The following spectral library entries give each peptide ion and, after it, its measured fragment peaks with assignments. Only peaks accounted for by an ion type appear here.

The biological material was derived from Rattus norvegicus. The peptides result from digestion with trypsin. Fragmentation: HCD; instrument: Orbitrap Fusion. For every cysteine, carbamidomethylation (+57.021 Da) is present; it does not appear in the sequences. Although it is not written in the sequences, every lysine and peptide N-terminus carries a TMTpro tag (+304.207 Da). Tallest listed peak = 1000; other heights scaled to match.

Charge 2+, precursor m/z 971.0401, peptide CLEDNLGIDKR
ion 175.119: 68 <y1>
ion 305.214: 76 <tag ion>
ion 437.250: 56 <a1>
ion 465.245: 138 <b1>
ion 550.334: 31 <a2>
ion 560.343: 24 <y7^2>
ion 578.329: 45 <b2>
ion 590.394: 129 <y2-NH3>
ion 607.421: 1000 <y2>
ion 705.421: 19 <y3-NH3>
ion 707.372: 51 <b3>
ion 722.448: 39 <y3>
ion 822.398: 120 <b4>
ion 892.552: 46 <y5>
ion 936.441: 61 <b5>
ion 1005.636: 29 <y6>
ion 1049.528: 34 <b6>
ion 1102.653: 47 <y7-NH3>
ion 1106.547: 31 <b7>
ion 1119.679: 183 <y7>
ion 1234.705: 41 <y8>
ion 1334.655: 43 <b9>
Estimated probability: 99%

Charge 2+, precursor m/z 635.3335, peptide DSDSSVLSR
ion 158.092: 121 <y1-NH3>
ion 175.119: 401 <y1>
ion 201.123: 35 <internal LS>
ion 245.124: 122 <y2-NH3>
ion 256.129: 71 <internal SSV-H2O>
ion 262.151: 77 <y2>
ion 274.140: 29 <internal SSV>
ion 305.215: 39 <tag ion>
ion 358.208: 101 <y3-NH3>
ion 375.235: 61 <y3>
ion 387.223: 29 <internal SSVL>
ion 420.241: 160 <b1>
ion 474.303: 43 <y4>
ion 561.336: 53 <y5>
ion 622.300: 201 <b3>
ion 630.357: 128 <y6-H2O>
ion 648.367: 1000 <y6>
ion 691.323: 32 <b4-H2O>
ion 709.333: 65 <b4>
ion 768.370: 43 <a5>
ion 778.354: 209 <b5-H2O>
ion 796.364: 226 <b5>
ion 832.416: 64 <y8-H2O>
ion 850.426: 622 <y8>
ion 867.437: 46 <a6>
ion 877.422: 96 <b6-H2O>
ion 895.433: 133 <b6>
ion 1008.517: 31 <b7>
Estimated probability: 99%